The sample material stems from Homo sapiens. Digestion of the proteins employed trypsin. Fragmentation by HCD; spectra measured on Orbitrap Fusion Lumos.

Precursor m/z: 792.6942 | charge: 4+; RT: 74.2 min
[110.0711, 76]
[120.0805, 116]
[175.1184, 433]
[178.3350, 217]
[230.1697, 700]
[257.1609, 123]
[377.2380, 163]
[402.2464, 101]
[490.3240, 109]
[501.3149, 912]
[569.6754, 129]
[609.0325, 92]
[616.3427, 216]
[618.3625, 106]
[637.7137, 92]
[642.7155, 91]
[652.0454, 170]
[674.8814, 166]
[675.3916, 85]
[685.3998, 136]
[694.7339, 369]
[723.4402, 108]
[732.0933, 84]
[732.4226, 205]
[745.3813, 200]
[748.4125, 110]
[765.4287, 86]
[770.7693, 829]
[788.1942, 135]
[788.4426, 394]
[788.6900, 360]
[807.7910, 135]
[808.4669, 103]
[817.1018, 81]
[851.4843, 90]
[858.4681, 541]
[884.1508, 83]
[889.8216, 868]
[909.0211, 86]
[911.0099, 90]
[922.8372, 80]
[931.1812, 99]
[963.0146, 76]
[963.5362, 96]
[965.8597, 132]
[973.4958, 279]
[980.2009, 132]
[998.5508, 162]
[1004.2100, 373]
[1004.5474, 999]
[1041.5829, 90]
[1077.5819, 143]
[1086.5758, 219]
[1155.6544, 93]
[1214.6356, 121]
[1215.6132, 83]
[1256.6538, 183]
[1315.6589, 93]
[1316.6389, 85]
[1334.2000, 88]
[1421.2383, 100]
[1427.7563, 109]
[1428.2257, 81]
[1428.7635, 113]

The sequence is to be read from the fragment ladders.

The 4+ precursor ion, m/z 792.6942, has neutral mass 3166.748 Da.

Here is the y series, read from the C-terminus and starting from water plus a proton (19.018):
y1 175.1184: +156.1006 = R
y3 402.2464: +227.1280 = a gap, perhaps A + R, or L/I + N, or Q + V
y4 501.3149: +99.0685 = V
y5 616.3427: +115.0278 = D
y6 745.3813: +129.0386 = E
y7 858.4681: +113.0868 = L/I
y8 973.4958: +115.0277 = D
y9 1086.5758: +113.0800 = L/I
y10 1214.6356: +128.0598 = Q
Final y -> MH+: 1953.12 = a gap, left open

Series: b; read from: N-terminus; start: a proton (1.007):
b1 377.2380: +376.2307 = F with the terminal +229.16
b2 490.3240: +113.0860 = L/I
b4 748.4125: +258.0885 = perhaps E + E

From b 748.4125, y 1214.6356 and the neutral mass: 1205.71 = a gap, left open

Together the steps give [TMT6plex]-FL(258.0885 Da)(1205.71 Da)QLDLEDV(227.1280 Da)R, with each open stretch written as its mass. Each L may be isoleucine.

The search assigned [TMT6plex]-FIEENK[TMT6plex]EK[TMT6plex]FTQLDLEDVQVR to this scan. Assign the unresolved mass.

Gap 258.0885 -> EE (258.085)
Gap 1205.71 -> NK[TMT6plex]EK[TMT6plex]FT (1205.717)
Gap 227.1280 -> QV (227.127)
The peptide's calculated mass is 3166.748 Da.

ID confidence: secure, 99%
Assigned peaks:
ion	m/z
y1	175.1184
y3	402.2464
y4	501.3149
y5	616.3427
y6	745.3813
y7	858.4681
y8	973.4958
y9	1086.5758
y10	1214.6356
y19^3	931.1812
b1	377.2380
b2	490.3240
b4	748.4125
b7^2	674.8814
b9^3	618.3625
b10^3	652.0454
b11^2	1041.5829
b11^3	694.7339
b12^3	732.4226
b13^2	1155.6544
b13^3	770.7693
b14^3	808.4669
b15^3	851.4843
b16^3	889.8216
b17^3	922.8372
b19^3	998.5508
y2-NH3	257.1609
prec-H2O^4	788.1942
prec-NH3^4	788.4426
F immonium	120.0805
whole tag	230.1697
prec-NH3^4 M+1	788.6900